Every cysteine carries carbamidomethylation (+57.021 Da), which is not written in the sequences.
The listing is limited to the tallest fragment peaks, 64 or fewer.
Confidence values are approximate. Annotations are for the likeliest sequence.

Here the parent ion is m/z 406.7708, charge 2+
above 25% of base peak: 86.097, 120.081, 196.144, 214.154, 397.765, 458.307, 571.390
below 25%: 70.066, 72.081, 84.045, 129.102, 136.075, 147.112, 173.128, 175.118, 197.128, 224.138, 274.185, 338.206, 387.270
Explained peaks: 72.081 imm V, 84.045 imm Q-17, 86.097 imm L/I, 175.118 y1, 214.154 a2, 224.138 b2-18, 274.185 y2, 338.206 b3-17, 387.270 y3, 397.765 parent-18^2, 458.307 y4, 571.390 y5
Suggested sequence: QILALVR (95%); QIIALVR (5%)
Mass alone cannot separate the I and L versions.
Explained intensity: 74%; Protein: Metal ion transporter (PP_5322, Q88C61); Protein's organism: Pseudomonas putida; Precursor neutral mass: 811.527 Da

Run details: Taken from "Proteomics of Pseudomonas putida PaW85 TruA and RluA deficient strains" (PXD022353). Source species: Pseudomonas putida KT2440. Experimental condition: strain: PaW85 (KT2440 isogenic); material: whole cells; genotype: rluA deletion; medium: M9 glucose + casamino acids; time: mid-log phase. Proteins were subjected to digestion with trypsin. Source instrument: LTQ Orbitrap XL.